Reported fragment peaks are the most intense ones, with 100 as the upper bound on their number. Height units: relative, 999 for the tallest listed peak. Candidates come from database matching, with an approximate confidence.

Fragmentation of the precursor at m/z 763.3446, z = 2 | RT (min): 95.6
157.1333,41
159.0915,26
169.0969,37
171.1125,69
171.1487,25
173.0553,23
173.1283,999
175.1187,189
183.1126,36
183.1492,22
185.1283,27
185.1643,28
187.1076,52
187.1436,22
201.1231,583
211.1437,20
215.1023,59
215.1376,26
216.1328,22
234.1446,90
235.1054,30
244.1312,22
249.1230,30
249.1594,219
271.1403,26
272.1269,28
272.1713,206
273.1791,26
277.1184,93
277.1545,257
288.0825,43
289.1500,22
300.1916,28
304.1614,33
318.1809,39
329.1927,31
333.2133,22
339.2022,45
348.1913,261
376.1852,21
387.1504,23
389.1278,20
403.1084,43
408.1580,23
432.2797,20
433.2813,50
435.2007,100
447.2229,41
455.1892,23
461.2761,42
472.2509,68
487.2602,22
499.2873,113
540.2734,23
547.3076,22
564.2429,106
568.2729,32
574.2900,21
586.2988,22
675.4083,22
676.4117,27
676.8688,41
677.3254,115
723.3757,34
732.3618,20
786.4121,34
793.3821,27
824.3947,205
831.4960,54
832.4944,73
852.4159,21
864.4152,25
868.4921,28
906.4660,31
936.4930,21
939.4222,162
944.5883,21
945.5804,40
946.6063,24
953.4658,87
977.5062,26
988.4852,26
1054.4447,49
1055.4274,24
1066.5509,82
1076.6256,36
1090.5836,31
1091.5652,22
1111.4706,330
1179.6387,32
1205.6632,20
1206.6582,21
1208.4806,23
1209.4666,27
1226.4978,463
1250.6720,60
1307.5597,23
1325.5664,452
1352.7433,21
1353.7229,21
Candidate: TVVDGDDFLEMER
Match confidence: secure
Modifications: none; Elemental formula: C64H100N16O25S; Calculated mass: 1524.6766 Da; Precursor error: -1.3 ppm; Share of listed intensity explained: 55%; Bond coverage: 11 of 12; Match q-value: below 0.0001; Observed mass: 1524.675 Da
Annotation: {"175.1187": "y1", "304.1614": "y2", "435.2007": "y3", "564.2429": "y4", "677.3254": "y5", "824.3947": "y6", "939.4222": "y7", "1054.4447": "y8", "1111.4706": "y9", "1226.4978": "y10", "1325.5664": "y11", "201.1231": "b2", "300.1916": "b3", "1208.4806": "y10-H2O", "1209.4666": "y10-NH3", "1307.5597": "y11-H2O", "183.1126": "b2-H2O", "173.1283": "a2", "173.0553": "int DG", "187.1076": "int VD-CO", "215.1023": "int VD", "288.0825": "int DGD", "376.1852": "int DFL", "387.1504": "int VDGD", "403.1084": "int DGDD"}
Likely co-fragmented peptide: LYAILTESHPLQAA/2 at m/z 763.91, with b2 277.1545, y3 289.1500, b3 348.1913, b4 461.2761, y5 499.2873, b6 675.4083, y7 723.3757, y8 852.4159, y9 953.4658, y10 1066.5509, y11 1179.6387, y12 1250.6720

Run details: Species in the dataset: Alteromonas macleodii and Ruegeria pomeroyi DSS-3. Recorded for this sample: strain: DSS-3; material: cells; medium: glucose + acetate. Digest: trypsin. Instrument of acquisition: Orbitrap Fusion.